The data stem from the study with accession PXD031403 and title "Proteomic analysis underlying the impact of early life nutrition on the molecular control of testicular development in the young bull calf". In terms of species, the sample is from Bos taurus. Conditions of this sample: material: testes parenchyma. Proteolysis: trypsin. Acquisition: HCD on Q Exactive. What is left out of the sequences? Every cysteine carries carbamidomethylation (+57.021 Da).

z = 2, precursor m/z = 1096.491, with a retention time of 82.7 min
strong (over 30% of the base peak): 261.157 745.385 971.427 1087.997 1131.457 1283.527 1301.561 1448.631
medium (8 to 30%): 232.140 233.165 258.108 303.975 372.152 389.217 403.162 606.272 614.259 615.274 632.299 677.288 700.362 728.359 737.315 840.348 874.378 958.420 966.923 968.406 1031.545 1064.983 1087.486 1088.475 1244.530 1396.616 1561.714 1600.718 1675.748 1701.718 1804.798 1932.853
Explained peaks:
232.140	y2
677.288	y6
840.348	y7
968.406	y8
1283.527	y10
1396.616	y11
1600.718	y13
403.162	b3-NH3
1087.486	precursor-H2O(2+)
1087.997	precursor-H2O(2+) M+1
Suggested sequence: QYQATGFLWEQYSDQDGR
P(correct): 90%
Modifications: none; Formula: C97H134N26O33; Share of listed intensity explained: 21%; Source protein: Mannosyl-oligosaccharide glucosidase (MOGS, A0A3Q1M9D9); Protein positions: 800-817; Protein's organism: Bos taurus; Neutral mass: 2190.967 Da; Order not fixed by the main ion series: Q1-T5, G6-F7, W9-E10, S13-D16, G17-R18